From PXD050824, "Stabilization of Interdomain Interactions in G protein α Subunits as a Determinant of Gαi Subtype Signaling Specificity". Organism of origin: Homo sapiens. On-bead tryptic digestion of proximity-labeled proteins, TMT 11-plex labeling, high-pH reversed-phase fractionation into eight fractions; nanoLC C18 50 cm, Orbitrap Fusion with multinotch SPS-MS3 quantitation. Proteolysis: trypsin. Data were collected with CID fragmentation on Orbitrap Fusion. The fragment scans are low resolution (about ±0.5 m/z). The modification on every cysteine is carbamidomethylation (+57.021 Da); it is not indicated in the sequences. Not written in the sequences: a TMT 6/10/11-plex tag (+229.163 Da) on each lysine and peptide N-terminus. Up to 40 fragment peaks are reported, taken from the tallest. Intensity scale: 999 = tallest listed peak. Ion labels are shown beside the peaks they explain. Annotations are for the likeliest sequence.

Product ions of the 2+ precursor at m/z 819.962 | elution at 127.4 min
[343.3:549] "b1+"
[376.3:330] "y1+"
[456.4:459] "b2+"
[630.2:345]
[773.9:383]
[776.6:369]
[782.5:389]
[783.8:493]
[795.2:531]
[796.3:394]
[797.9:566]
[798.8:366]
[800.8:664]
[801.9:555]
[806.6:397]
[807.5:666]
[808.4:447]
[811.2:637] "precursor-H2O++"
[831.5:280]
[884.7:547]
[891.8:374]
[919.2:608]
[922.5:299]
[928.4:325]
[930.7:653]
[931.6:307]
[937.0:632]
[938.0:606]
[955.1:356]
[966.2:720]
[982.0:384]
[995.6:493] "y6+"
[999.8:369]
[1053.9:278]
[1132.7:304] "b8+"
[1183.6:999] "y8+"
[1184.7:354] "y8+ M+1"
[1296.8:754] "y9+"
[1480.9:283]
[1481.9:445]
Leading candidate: LIGMNCTLMK
Assignment confidence: confident, 99%
Chemical formula: C65[13C]8H129N15[15N]2O18S3 | Theoretical neutral mass: 1637.9073 Da | Matched intensity: 26% | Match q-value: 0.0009 | Species: Homo sapiens | Residues whose order the peaks leave open: G3-M4, N5-L8